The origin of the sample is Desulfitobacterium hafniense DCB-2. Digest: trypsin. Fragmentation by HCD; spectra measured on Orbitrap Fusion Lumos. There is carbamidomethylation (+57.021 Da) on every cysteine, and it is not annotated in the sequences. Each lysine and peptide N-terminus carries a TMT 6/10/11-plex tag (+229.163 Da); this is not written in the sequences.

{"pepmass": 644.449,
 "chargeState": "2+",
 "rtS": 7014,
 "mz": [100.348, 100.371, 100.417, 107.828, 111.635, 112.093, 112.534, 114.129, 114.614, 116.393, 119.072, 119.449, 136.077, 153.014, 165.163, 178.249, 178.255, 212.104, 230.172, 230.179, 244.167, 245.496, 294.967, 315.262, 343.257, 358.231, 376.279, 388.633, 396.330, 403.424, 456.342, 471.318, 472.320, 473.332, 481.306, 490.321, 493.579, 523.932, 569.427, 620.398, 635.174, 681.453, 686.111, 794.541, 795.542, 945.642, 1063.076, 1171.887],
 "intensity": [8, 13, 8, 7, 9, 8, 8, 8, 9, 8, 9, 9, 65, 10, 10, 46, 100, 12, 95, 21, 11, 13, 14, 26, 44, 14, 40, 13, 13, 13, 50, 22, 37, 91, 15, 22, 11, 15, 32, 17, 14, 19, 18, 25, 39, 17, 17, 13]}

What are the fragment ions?
y1 376.279, y2 473.332, y3 620.398, y6 945.642, b1 343.257, b2 456.342, b3 569.427, a1 315.262, intact tag 230.172

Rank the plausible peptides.
1) ILLVFPK [good]